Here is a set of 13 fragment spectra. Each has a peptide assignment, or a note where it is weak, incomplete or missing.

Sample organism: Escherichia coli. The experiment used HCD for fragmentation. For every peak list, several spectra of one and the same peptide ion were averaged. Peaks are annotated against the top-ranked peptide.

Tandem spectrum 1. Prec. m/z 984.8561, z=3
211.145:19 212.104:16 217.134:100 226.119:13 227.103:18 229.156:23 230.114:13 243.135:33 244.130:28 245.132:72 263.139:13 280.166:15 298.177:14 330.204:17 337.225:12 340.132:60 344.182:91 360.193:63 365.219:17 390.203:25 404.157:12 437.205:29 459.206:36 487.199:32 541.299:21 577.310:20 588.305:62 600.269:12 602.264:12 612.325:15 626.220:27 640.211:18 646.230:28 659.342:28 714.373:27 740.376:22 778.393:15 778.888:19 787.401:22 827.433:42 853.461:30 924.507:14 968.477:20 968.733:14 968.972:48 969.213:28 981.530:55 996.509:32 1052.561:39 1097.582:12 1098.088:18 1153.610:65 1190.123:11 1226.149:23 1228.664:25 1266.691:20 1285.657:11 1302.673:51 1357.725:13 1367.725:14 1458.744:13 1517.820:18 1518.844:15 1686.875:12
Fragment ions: y5 at 612.325, y6 +Q at 740.376, y7 +I at 853.461, y8 +A at 924.507, y9 +G at 981.530, y10 +A at 1052.561, y11 +T at 1153.610, y11(2+) at 577.310, y12 +I at 1266.691, y23(2+) at 1190.123, b2 +LE at 243.135, b3 +F at 390.203, b13 at 1357.725, b15(2+) +DT at 787.401, b16 +L at 1686.875, y19-NH3(2+) at 996.509, b15-H2O(2+) at 778.393, b15-NH3(2+) at 778.888, b22-H2O(2+) at 1098.088, internal TAG-H2O at 212.104, internal TAG at 230.114
Ranked matches: {"LEFLAADALREGADTLITAGAIQSNHVR": 0.99}
Mods: none | Calculated monoisotopic mass: 2951.5465 Da | Species: Escherichia coli

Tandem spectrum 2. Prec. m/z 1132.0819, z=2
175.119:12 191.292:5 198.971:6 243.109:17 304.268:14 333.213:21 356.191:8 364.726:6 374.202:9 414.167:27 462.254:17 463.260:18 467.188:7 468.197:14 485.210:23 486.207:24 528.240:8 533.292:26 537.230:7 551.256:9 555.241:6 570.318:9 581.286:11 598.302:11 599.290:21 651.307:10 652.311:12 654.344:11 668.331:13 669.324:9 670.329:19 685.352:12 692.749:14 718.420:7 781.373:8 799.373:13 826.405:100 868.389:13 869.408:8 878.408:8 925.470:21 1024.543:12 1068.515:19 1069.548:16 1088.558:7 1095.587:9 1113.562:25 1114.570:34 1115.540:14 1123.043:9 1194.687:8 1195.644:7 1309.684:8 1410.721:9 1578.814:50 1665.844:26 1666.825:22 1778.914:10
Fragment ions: y8 at 826.405, y9 +V at 925.470, y10 +V at 1024.543, y11 +A at 1095.587, y13 +DV at 1309.684, y14 +T at 1410.721, y16 +PA at 1578.814, y17 +S at 1665.844, y18 +L at 1778.914, b5 at 598.302, b6 +S at 685.352, b10 at 1069.548, y16-NH3(2+) at 781.373, b4-NH3 at 468.197, b5-NH3 at 581.286, b6-NH3 at 668.331, a5 at 570.318, precursor-H2O(2+) at 1123.043, internal NQL at 356.191, internal PHSSAA at 551.256, b6-NH3 isotope at 669.324, y17 isotope at 1666.825
Ranked matches: {"LENQLSPATDVAVVPHSSAAKE": 0.90}
Mods: none | Calculated monoisotopic mass: 2262.1492 Da | Species: Escherichia coli

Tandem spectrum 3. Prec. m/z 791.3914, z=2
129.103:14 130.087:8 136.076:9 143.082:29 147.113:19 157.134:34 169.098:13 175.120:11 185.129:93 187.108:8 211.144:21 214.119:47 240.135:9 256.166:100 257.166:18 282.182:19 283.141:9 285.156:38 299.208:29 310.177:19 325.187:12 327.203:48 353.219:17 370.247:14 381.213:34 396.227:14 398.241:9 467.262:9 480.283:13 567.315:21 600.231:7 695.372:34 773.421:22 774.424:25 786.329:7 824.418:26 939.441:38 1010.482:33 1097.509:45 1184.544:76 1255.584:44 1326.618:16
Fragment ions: y1 +K at 147.113, y2 +Y at 310.177, y3 +A at 381.213, y4 +V at 480.283, y5 +S at 567.315, y7 +GA at 695.372, y8 +E at 824.418, y9 +D at 939.441, y10 +A at 1010.482, y11 +S at 1097.509, y12 +S at 1184.544, y13 +A at 1255.584, y14 +A at 1326.618, b2 +LA at 185.129, b3 +A at 256.166, b4 +A at 327.203, b5 +A at 398.241, y1-H2O at 129.103, y1-NH3 at 130.087, b6-H2O at 467.262, a2 at 157.134, a4 at 299.208, a5 at 370.247, internal AA at 143.082, internal SV-H2O at 169.098, internal SV at 187.108, internal AAA at 214.119, internal AAAA at 285.156, immonium Y at 136.076, b3 isotope at 257.166
Ranked matches: {"LAAAASSADEGASVAYK": 0.99}
Mods: none | Calculated monoisotopic mass: 1580.7682 Da

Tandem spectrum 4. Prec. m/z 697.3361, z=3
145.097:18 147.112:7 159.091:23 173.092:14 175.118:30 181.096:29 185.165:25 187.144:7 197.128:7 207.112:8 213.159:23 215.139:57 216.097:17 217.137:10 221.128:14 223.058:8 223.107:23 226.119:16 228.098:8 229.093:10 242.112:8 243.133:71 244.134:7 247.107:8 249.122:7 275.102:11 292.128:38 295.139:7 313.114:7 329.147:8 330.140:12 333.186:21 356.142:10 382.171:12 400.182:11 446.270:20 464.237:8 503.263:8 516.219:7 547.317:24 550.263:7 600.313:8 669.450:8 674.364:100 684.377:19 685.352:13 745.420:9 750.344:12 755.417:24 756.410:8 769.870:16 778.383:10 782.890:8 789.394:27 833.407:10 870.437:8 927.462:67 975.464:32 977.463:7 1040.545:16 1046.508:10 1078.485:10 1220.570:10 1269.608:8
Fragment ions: y1 +R at 175.118, y3 +GT at 333.186, y4 +I at 446.270, y5 +T at 547.317, y6 +H at 684.377, y7 +A at 755.417, y8 +D at 870.437, y9 +G at 927.462, y9(2+) at 464.237, y10 +I at 1040.545, y12 +N[+0.9840]N at 1269.608, b2 +LE at 243.133, b10 at 1220.570, y14-H2O(2+) at 769.870, a2 at 215.139, internal N[+0.9840]NIG at 400.182, immonium W at 159.091, b2 isotope at 244.134, y7 isotope at 756.410
Ranked matches: {"LEYQWTN[+0.9840]NIGDAHTIGTR": 0.50, "LEYQWTNN[+0.9840]IGDAHTIGTR": 0.50}
Species: Escherichia coli

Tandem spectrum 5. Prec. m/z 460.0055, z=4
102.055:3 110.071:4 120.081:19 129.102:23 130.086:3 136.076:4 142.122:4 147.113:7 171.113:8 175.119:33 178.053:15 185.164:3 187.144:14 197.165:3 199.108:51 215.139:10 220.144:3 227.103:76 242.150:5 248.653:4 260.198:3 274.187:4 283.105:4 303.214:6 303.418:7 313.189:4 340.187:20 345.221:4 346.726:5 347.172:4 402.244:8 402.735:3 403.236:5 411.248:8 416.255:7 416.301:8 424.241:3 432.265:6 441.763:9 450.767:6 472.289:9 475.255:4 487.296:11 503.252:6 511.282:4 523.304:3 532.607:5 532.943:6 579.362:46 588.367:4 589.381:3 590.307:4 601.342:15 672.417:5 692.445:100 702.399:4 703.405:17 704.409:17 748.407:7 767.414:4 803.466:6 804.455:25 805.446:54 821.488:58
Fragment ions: y1 +R at 175.119, y4(2+) +HAL at 248.653, y7 +EAA at 767.414, y14(3+) at 532.607, immonium E at 102.055, immonium H at 110.071, y14(3+) isotope at 532.943
Ranked matches: {"KLPEM[+15.9949]KDVIEAAHALR": 0.80, "another sequence or form": 0.20}

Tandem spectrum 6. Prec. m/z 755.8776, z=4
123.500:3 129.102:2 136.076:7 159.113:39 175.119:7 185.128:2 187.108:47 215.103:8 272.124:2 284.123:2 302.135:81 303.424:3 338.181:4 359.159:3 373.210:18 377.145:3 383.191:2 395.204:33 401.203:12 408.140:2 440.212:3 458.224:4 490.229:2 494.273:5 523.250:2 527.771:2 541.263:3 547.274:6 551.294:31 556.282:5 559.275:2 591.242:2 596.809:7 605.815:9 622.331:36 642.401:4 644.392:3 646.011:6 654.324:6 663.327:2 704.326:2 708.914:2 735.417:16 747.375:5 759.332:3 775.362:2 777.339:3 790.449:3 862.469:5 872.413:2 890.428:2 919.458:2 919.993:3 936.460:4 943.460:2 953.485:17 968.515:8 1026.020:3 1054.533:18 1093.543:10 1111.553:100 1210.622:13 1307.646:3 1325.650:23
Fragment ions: y1 +R at 175.119, y5 at 642.401, y11(2+) at 644.392, y12(2+) +E at 708.914, y13(2+) +Y at 790.449, y15(2+) +GS at 862.469, y16(2+) +D at 919.993, y17(2+) +P at 968.515, y17(3+) at 646.011, y18(2+) +D at 1026.020, b2 +LA at 185.128, immonium Y at 136.076
Ranked matches: {"LATQTYYEDPDGSYEAFSVKIPKLER": 0.90}
Mods: none | Calculated monoisotopic mass: 3019.4815 Da

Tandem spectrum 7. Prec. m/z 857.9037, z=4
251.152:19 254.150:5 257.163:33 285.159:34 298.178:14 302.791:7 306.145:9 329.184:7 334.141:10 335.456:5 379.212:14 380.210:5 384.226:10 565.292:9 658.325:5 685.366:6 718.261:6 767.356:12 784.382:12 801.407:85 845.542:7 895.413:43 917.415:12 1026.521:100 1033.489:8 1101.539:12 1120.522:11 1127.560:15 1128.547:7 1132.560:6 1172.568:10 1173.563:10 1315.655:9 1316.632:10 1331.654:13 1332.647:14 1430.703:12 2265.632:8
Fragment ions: y6 at 801.407, y8 +PQ at 1026.521, y9 +T at 1127.560, y11 +ST at 1315.655, y11(2+) at 658.325, y23(2+) at 1331.654, b2 +LH at 251.152, b3 +Q at 379.212, b4 +W at 565.292, b6 +SD at 767.356, b7 +Q at 895.413, b9 +PQ at 1120.522, y6-NH3 at 784.382, b3 isotope at 380.210, y9 isotope at 1128.547
Ranked matches: {"LHQWSDQPQFGLDFDN[+0.9840]ALSTTPQPNTWQR": 0.90}
Mods: deamidation on N16 | Calculated monoisotopic mass: 3427.5858 Da | Species: Escherichia coli

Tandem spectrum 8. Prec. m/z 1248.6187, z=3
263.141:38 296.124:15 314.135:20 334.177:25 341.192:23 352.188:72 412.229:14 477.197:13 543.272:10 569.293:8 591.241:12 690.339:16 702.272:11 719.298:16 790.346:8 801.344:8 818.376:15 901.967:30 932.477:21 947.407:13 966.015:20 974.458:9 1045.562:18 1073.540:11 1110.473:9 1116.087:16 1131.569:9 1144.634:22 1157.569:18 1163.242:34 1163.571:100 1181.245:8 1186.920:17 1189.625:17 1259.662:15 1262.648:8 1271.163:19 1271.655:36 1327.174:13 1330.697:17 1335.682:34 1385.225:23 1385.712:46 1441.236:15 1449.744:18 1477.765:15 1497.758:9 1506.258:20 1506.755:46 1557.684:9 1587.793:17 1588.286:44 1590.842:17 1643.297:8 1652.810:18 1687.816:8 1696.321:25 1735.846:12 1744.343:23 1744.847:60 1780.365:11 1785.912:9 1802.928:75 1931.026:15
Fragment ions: y3 +HGK at 341.192, y4 +A at 412.229, y5 +M at 543.272, y6 +F at 690.339, y8 +NK at 932.477, y9 +I at 1045.562, y10 +V at 1144.634, y11 +D at 1259.662, y12 +A at 1330.697, y13 +F at 1477.765, y14 +L at 1590.842, y16 +PD at 1802.928, y16(2+) at 901.967, y17 +K at 1931.026, y17(2+) at 966.015, y20(2+) +SNV at 1116.087, y21(2+) +F at 1189.625, y22(2+) +Y at 1271.163, y23(2+) +E at 1335.682, y26(2+) +N[+0.9840]QV at 1506.755, y27(2+) +Y at 1588.286, y28(2+) +E at 1652.810, y29(2+) +S at 1696.321, y30(2+) +P at 1744.847, y30(3+) at 1163.571, y31(2+) +A at 1780.365, b6 at 569.293, y16-NH3 at 1785.912, y22-NH3(2+) at 1262.648, y26-H2O(2+) at 1497.758, y30-H2O(2+) at 1735.846, internal PSE-H2O at 296.124, internal PSE at 314.135, internal PSEY at 477.197, y22(2+) isotope at 1271.655
Ranked matches: {"LAAPSEYN[+0.9840]QVEYFSNVKPDLFADVINKFMAHGK": 0.65, "LAAPSEYNQVEYFSN[+0.9840]VKPDLFADVINKFMAHGK": 0.35}
Species: Escherichia coli

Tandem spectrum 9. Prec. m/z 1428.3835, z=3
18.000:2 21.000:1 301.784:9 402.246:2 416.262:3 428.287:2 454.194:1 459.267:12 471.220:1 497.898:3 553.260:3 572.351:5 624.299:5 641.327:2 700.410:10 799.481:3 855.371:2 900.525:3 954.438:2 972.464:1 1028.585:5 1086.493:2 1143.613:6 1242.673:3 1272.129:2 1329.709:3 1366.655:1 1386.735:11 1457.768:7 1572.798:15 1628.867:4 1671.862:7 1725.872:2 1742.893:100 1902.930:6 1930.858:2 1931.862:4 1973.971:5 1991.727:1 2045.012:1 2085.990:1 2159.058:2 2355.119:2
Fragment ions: y3 +QVR at 402.246, y4 +G at 459.267, y5 +L at 572.351, y6 +Q at 700.410, y7 +V at 799.481, y8 +T at 900.525, y9 +Q at 1028.585, y10 +D at 1143.613, y11 +V at 1242.673, y12 +S at 1329.709, y13 +G at 1386.735, y14 +A at 1457.768, y15 +D at 1572.798, y16 +V at 1671.862, y17 +A at 1742.893, y18 +C[+57.0215] at 1902.930, y19 +A at 1973.971, y20 +A at 2045.012, y21 +N at 2159.058, y25(2+) at 1272.129, y17-NH3 at 1725.872
Ranked matches: {"LADTTPTTVNGGTVHFKGEVVNAAC[+57.0215]AVDAGSVDQTVQLGQVR": 0.90}
Mods: carbamidomethylation on C25 | Calculated monoisotopic mass: 4282.1288 Da

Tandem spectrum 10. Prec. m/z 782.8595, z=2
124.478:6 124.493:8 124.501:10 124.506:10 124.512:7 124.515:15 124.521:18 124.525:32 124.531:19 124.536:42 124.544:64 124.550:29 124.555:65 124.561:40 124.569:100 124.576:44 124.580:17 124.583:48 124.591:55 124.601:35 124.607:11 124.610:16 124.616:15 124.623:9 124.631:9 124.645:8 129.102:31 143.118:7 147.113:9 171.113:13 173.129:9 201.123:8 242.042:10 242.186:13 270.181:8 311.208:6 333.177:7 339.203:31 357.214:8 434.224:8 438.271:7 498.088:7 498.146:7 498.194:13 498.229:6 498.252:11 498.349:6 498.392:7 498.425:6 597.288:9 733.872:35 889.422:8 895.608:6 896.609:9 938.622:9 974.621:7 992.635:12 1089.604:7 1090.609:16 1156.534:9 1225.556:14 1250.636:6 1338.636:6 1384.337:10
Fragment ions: y1 +K at 147.113, y3 +GE at 333.177, y4 +T at 434.224, y5 +Y at 597.288, y9 at 1156.534, b2 +KI at 242.186, y1-H2O at 129.102, y10-H3PO4 at 1225.556, y11-H3PO4 at 1338.636, b3-H3PO4 at 311.208, precursor-H3PO4(2+) at 733.872
Ranked matches: {"KIS[+79.9663]WMEIYTGEK": 0.90}
Mods: phosphorylation on S3 | Calculated monoisotopic mass: 1563.7044 Da | Species: Escherichia coli

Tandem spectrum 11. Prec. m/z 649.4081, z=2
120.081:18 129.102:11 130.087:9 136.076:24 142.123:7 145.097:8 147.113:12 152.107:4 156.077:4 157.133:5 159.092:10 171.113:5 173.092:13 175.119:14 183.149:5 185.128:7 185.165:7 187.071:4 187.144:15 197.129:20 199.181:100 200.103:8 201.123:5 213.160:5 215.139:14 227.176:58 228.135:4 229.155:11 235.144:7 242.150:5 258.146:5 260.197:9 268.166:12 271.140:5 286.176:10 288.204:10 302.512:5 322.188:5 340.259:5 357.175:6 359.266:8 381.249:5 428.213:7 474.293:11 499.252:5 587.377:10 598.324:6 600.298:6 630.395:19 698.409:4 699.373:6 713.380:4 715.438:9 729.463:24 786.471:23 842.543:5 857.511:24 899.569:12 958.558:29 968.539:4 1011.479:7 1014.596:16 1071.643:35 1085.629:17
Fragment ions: y1 +K at 147.113, y2 +L at 260.197, y3 +V at 359.266, y4 +D at 474.293, y5 +L at 587.377, y6 +Q at 715.438, y7 +A at 786.471, y8 +A at 857.511, y9 +T at 958.558, y10 +L at 1071.643, b2 +LI at 227.176, b3 +L at 340.259, y1-H2O at 129.102, y1-NH3 at 130.087, y6-NH3 at 698.409, a2 at 199.181, internal TA-CO at 145.097, internal TA at 173.092, internal VL-CO at 185.165, internal LT-CO at 187.144, internal LT-H2O at 197.129, internal AQ at 200.103, internal VL at 213.160, internal LT at 215.139, internal QL at 242.150, internal LTA-H2O at 268.166, internal AAQ at 271.140, internal LTA at 286.176, internal QLD at 357.175, internal AQLD at 428.213
Ranked matches: {"LILTAAQLDVLK": 0.99}
Mods: none | Calculated monoisotopic mass: 1296.8017 Da

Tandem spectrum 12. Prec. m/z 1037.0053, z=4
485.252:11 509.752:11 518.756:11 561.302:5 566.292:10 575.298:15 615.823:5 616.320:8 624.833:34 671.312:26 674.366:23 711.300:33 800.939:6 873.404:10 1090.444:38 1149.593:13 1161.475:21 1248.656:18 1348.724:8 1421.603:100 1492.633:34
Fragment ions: y3 +YFR at 485.252, y5 +GE at 671.312, y9 at 1090.444, y10 +A at 1161.475, y12 +PY at 1421.603, y12(2+) at 711.300, y13 +A at 1492.633, b10(2+) at 518.756, b11 +I at 1149.593, b11(2+) at 575.298, b12 +V at 1248.656, b12(2+) at 624.833, b13(2+) +V at 674.366, b10-H2O(2+) at 509.752, b11-H2O(2+) at 566.292, b12-H2O(2+) at 615.823, b12-NH3(2+) at 616.320, b16-H2O(2+) at 800.939
Ranked matches: {"LEEHGALANTIVVVATASESAALQ[+0.9840]YLAPYAGC[+57.0215]AMGEYFR": 0.85, "another sequence or form": 0.15}
Mods: deamidation on Q24 and carbamidomethylation on C32 | Calculated monoisotopic mass: 4143.9922 Da | Species: Escherichia coli

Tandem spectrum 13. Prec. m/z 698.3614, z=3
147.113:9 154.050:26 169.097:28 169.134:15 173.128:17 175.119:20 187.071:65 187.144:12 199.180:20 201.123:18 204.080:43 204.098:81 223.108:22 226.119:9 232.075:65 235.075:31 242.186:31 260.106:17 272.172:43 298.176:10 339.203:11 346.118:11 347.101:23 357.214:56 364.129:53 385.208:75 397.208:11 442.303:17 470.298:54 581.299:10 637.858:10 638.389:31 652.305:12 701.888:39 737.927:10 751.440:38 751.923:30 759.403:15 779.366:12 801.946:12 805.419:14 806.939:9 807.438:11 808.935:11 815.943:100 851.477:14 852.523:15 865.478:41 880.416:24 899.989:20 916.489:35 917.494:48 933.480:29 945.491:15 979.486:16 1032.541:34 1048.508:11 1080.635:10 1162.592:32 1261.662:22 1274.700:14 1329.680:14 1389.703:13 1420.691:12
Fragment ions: y2 +AN at 204.098, y3 +C[+57.0215] at 364.129, b2 +LK at 242.186, b3 +D at 357.214, b4 +L at 470.298, b6 +PA at 638.389, b8 +IT at 852.523, b10 +LD at 1080.635, b12 +GH at 1274.700, b12(2+) at 637.858, b13(2+) +Q at 701.888, b15(2+) +VE at 815.943, b16(2+) +V at 865.478, b17(2+) +C[+57.0215] at 945.491, y2-NH3 at 187.071, y3-H2O at 346.118, y3-NH3 at 347.101, b3-H2O at 339.203, b15-H2O(2+) at 806.939, b15-NH3(2+) at 807.438, a4 at 442.303, internal PA at 169.097, internal C[+57.0215]A-CO at 204.080, internal C[+57.0215]A at 232.075, internal VC[+57.0215] at 260.106, internal DLPA at 397.208
Ranked matches: {"LKDLPAITLDGHQVEVC[+57.0215]AN": 0.99}
Mods: carbamidomethylation on C17 | Calculated monoisotopic mass: 2092.0623 Da | Species: Escherichia coli